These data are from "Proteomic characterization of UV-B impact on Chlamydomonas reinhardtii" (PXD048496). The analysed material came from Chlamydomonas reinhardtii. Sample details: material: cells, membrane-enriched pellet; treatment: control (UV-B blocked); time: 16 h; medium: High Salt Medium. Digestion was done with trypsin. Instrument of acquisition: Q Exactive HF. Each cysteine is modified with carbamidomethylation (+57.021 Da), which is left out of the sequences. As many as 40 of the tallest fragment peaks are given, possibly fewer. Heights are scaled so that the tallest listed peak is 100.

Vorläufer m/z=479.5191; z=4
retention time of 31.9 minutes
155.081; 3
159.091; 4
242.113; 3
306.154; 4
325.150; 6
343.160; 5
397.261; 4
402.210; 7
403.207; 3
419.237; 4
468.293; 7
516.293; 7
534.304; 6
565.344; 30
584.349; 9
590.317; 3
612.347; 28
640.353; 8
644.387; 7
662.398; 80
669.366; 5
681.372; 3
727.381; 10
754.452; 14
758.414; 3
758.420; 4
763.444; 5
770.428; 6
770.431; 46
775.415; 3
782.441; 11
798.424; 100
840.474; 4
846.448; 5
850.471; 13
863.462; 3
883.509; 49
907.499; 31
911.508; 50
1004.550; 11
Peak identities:
  397.26 y_3+ +HLK
  468.29 y_4+ +A
  565.34 y_5+ +P
  662.40 y_6+ +P
  763.44 y_7+ +T
  850.47 y_8+ +S
  907.50 y_9+ +G
  1004.55 y_10+ +P
  402.21 b_4+
  612.35 b_6+ +PL
  798.42 b_7+ +W
  911.51 b_8+ +L
  590.32 b_17+++
  584.35 a_6+
  770.43 a_7+
  883.51 a_8+
  155.08 PG internal
  242.11 PGS internal
  306.15 PAH internal
  343.16 PGST internal
  403.21 PPAH internal
  419.24 PAHL internal
  516.29 PPAHL internal
  159.09 Imm-W
Rank 1: ASSRPLWLPGSTPPAHLK (99%)
Modified residues: none; Elemental formula: C88H139N25O23; Mass error: -0.1 ppm; Bonds covered: 12 of 17; Organism: Chlamydomonas reinhardtii; Measured neutral mass: 1914.047 Da; Order not fixed by the main ion series: A1-R4, P5-L6, H16-L17